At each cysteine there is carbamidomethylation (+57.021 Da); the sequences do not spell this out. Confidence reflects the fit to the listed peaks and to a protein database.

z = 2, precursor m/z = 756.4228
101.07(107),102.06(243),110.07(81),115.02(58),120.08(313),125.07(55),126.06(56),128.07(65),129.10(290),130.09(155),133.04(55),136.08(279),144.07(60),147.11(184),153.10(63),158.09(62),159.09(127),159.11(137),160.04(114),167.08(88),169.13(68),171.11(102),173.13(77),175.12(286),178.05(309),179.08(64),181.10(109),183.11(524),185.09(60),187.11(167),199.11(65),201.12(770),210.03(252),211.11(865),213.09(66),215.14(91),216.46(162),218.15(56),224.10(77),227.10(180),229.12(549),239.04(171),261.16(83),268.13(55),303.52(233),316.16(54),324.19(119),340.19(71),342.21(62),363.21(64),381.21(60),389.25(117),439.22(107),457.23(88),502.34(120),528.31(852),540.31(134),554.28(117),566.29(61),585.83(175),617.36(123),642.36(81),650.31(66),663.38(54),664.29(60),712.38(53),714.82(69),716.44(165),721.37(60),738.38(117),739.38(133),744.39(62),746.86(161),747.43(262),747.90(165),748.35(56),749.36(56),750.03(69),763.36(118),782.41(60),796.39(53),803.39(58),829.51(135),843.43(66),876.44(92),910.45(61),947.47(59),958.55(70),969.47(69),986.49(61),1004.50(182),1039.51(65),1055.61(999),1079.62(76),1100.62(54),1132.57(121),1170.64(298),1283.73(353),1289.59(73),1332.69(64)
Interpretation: [+27.9949]-TVLDPELVDINKK
Certainty: about even, 55%
Also possible: anything else, about even, 45%
Measured neutral mass: 1510.831 Da
Peak assignments:
102.06: a1
129.10: y1-H2O
130.09: y1-NH3
147.11: y1
185.09: internal-DP-CO
199.11: internal-PE-CO
201.12: a2
211.11: b2-H2O
213.09: internal-DP
227.10: internal-PE
229.12: b2
324.19: b3-H2O
340.19: internal-PEL
342.21: b3
389.25: y3
439.22: b4-H2O
457.23: b4
502.34: y4
528.31: y9++
554.28: b5
585.83: y10++
617.36: y5
642.36: y11++
716.44: y6
747.43: precursor-H2O++
747.90: precursor-NH3++
829.51: y7
958.55: y8
1055.61: y9
1170.64: y10
1283.73: y11

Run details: The sample comes from Cohnella sp. Recorded for this sample: strain: 56 VKM B-36720; genome: JAZDQE000000000; material: culture supernatant (secretome); extract: in-gel tryptic digest. Peptides were produced with trypsin as the protease. Which instrument and fragmentation? Q Exactive HF and HCD.